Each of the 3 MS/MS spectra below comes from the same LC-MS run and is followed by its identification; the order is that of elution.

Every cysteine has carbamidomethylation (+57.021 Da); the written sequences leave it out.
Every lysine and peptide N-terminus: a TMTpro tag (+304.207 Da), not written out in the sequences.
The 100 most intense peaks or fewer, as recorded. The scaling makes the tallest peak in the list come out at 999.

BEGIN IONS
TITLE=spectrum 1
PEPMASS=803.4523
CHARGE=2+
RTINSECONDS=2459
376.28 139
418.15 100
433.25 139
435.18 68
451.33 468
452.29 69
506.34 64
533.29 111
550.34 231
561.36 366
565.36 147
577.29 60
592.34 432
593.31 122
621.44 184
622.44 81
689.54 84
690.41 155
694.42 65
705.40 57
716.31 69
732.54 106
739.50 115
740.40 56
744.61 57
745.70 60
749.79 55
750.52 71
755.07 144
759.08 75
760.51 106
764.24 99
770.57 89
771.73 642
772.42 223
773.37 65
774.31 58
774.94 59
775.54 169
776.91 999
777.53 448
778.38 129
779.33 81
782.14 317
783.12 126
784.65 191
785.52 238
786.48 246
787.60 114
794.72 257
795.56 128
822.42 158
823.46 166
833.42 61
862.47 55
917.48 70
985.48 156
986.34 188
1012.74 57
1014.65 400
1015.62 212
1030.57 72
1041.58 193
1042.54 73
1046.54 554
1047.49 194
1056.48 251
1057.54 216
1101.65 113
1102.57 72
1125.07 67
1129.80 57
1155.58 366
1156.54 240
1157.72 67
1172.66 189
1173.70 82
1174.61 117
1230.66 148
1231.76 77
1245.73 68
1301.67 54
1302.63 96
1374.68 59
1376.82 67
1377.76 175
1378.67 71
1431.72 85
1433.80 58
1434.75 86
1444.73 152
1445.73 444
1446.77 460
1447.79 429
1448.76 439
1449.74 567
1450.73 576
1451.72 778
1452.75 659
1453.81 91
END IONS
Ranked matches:
1) ATDTEYAVK (90%)
Chemical formula: C59[13C]14H118N12[15N]4O23
Cleavages seen: 7 of 8
Measured neutral mass: 1604.890 Da
Residues the ladder does not order: T4-E5
Matched peaks:
| m/z | ion |
|---|---|
| 451.33 | y1 |
| 592.34 | b3 |
| 1014.65 | y6 |
| 1155.58 | b8 |
| 794.72 | p-H2O++ |
| 1056.48 | b7 |
| 1156.54 | b8 13C |
| 550.34 | y2 |
| 1015.62 | y6 13C |
| 621.44 | y3 |
| 822.42 | b5 |
| 985.48 | b6 |
| 1230.66 | y8 |
| 565.36 | y7++ |
| 376.28 | b1 |
| 433.25 | y1-H2O |
| 593.31 | b3 13C |
| 622.44 | y3 13C |
| 1231.76 | y8 13C |
| 452.29 | y1 13C |

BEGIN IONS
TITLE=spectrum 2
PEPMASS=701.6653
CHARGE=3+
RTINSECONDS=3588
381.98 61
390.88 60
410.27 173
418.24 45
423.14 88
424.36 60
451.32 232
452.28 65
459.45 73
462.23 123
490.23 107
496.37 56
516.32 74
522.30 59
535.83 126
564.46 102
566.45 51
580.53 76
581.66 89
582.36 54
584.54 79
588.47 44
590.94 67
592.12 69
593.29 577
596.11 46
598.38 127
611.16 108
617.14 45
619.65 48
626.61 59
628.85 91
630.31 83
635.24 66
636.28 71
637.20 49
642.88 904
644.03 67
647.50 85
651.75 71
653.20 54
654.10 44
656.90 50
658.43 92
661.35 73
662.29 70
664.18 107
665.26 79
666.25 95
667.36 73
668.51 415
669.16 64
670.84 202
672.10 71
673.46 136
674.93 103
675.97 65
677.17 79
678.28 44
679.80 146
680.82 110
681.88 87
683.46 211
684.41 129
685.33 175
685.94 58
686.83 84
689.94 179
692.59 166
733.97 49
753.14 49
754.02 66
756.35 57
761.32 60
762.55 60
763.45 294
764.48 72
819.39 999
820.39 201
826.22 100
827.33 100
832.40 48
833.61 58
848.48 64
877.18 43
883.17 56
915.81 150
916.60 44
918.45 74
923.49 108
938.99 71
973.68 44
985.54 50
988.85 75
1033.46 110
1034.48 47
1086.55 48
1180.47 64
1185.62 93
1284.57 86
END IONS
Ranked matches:
1) GNMGVCFDVPTTESER (90%)
Chemical formula: C81[13C]7H140N22[15N]2O31S2
Cleavages seen: 5 of 15
Measured neutral mass: 2101.974 Da
Residues the ladder does not order: G1-V5, P10-R16
Matched peaks:
| m/z | ion |
|---|---|
| 819.39 | y7 |
| 642.88 | b9++ |
| 593.29 | b8++ |
| 763.45 | b5 |
| 670.84 | y11++ |
| 820.39 | y7 13C |
| 410.27 | y7++ |
| 1033.46 | y9 |
| 923.49 | b6 |
| 1185.62 | b8 |
| 1284.57 | b9 |
| 918.45 | y8 |
| 764.48 | b5 13C |
| 590.94 | y10++ |
| 1180.47 | y10 |
| 1034.48 | y9 13C |

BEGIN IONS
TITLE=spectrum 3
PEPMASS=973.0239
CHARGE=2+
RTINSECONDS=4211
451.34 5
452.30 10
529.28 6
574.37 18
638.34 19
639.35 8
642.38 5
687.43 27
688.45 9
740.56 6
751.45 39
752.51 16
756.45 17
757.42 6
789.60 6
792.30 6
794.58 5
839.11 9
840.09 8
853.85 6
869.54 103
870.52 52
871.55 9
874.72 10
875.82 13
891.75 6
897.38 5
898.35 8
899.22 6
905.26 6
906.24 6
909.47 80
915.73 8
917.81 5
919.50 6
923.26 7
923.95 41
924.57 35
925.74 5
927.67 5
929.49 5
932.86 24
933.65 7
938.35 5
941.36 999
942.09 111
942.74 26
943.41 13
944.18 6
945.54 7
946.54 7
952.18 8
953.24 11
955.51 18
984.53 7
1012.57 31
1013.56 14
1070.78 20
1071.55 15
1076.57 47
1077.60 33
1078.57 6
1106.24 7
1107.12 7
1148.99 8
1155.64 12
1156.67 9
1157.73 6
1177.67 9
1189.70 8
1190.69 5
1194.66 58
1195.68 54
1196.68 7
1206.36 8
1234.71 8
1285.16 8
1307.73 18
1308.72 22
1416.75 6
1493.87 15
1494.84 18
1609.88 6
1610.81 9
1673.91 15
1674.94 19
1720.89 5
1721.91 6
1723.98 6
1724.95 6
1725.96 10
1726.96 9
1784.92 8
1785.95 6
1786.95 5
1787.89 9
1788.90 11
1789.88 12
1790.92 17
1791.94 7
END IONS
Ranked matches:
1) M(ox)GELPLDINIQEPR (90%)
Chemical formula: C78[13C]7H142N20[15N]2O27S
Cleavages seen: 2 of 13
Measured neutral mass: 1944.033 Da
Residues the ladder does not order: M1-L4, P5-D7, I8-R14
Matched peaks:
| m/z | ion |
|---|---|
| 869.54 | y7 |
| 1194.66 | y10 |
| 1195.68 | y10 13C |
| 870.52 | y7 13C |
| 1076.57 | b7 |
| 751.45 | b4 |
| 1077.60 | b7 13C |
| 752.51 | b4 13C |

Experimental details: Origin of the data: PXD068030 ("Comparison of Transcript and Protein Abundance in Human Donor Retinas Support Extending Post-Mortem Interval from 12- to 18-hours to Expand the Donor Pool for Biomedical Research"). Material from Homo sapiens was analysed. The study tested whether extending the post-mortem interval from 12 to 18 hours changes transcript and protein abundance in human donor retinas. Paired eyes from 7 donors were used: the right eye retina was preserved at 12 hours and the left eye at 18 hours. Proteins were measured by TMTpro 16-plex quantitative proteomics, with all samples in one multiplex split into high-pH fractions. Digested with trypsin. Instrument and fragmentation method: Orbitrap Eclipse, CID. MS2 resolution: low (0.5 m/z tolerance).